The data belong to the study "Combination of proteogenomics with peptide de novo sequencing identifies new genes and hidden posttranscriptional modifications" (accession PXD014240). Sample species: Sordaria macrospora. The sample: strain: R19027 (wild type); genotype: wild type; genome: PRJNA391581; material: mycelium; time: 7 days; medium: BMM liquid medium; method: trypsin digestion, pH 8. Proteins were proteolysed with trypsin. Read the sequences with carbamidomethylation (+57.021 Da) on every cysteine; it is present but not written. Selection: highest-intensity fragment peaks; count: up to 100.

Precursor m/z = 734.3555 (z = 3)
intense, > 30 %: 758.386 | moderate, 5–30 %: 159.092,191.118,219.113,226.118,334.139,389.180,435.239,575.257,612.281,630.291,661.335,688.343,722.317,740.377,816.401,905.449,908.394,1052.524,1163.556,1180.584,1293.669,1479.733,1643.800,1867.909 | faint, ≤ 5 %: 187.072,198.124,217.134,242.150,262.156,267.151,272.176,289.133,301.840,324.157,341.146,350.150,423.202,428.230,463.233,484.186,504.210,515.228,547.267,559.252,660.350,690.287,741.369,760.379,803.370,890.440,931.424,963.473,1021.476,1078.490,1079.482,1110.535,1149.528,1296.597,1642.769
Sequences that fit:
#1 FADPQYWLQFFPPECKK (confidence 0.99)
Modifications: only the fixed ones
Monoisotopic mass: 2200.0452 Da
Mass error: -0.2 ppm
Share of listed intensity explained: 89%
Protein match: leucine--tRNA ligase (SMACR_08166, A0A8S8ZKG9)
Organism: Sordaria macrospora
Order not fixed by the main ion series: F1-A2, P4-Q5, P13-E14, C15-K17
Peak labels:
- 435.239: y3
- 661.335: y5
- 758.386: y6
- 905.449: y7
- 1052.524: y8
- 1180.584: y9
- 1293.669: y10
- 1479.733: y11
- 740.377: y11²⁺
- 1867.909: y14
- 219.113: b2
- 334.139: b3
- 559.252: b5
- 722.317: b6
- 908.394: b7
- 1021.476: b8
- 1149.528: b9
- 1296.597: b10
- 741.369: y6-NH3
- 1163.556: y9-NH3
- 191.118: a2
- 187.072: internal AD
- 198.124: internal PQ-CO
- 226.118: internal PQ
- 242.150: internal LQ
- 289.133: internal CK
- 324.157: internal PPE
- 341.146: internal DPQ
- 350.150: internal YW
- 389.180: internal PQY
- 423.202: internal QFF
- 428.230: internal WLQ
- 463.233: internal YWL
- 484.186: internal PPEC
- 504.210: internal DPQY
- 515.228: internal PECK
- 575.257: internal PQYW
- 612.281: internal PPECK
- 688.343: internal PQYWL
- 816.401: internal PQYWLQ
- 159.092: W immonium